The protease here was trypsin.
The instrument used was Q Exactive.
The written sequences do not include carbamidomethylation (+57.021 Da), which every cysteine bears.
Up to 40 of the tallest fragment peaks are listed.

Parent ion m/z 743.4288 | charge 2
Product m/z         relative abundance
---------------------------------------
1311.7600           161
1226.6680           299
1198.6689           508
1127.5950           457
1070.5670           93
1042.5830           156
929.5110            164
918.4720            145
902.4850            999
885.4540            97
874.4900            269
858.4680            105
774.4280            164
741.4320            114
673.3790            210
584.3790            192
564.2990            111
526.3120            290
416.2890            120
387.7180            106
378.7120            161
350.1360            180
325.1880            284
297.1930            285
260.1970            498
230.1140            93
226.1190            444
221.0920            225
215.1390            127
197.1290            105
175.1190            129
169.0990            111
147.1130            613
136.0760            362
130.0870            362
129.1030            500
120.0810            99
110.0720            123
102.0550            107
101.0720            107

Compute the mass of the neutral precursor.
1484.843 Da, found by subtracting 1.00728 from the m/z and multiplying the difference by 2.

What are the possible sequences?
* RGQAIFTQPAGVIK - high, 99%

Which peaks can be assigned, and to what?
101.07 Imm-Q | 120.08 Imm-F | 129.10 y_1-H2O | 130.09 y_1-NH3 | 147.11 y_1 | 169.10 int(PA) | 226.12 int(QP) | 230.11 int(TQ) | 260.20 y_2 | 325.19 int(PAGV) | 378.71 b_7-H2O^2 | 387.72 b_7^2 | 416.29 y_4 | 526.31 b_5 | 564.30 b_11^2 | 584.38 y_6 | 673.38 b_6 | 774.43 b_7 | 874.49 a_8 | 885.45 b_8-NH3 | 902.49 b_8 | 1042.58 a_10 | 1070.57 b_10 | 1127.60 b_11 | 1198.67 a_12 | 1226.67 b_12 | 1311.76 y_13-H2O

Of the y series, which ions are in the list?
y1, y2, y4 and y6.

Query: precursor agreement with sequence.
The m/z should be 743.4304 in theory, so the error is -2.2 ppm.

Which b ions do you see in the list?
b5, b6, b7, b8, b10, b11 and b12.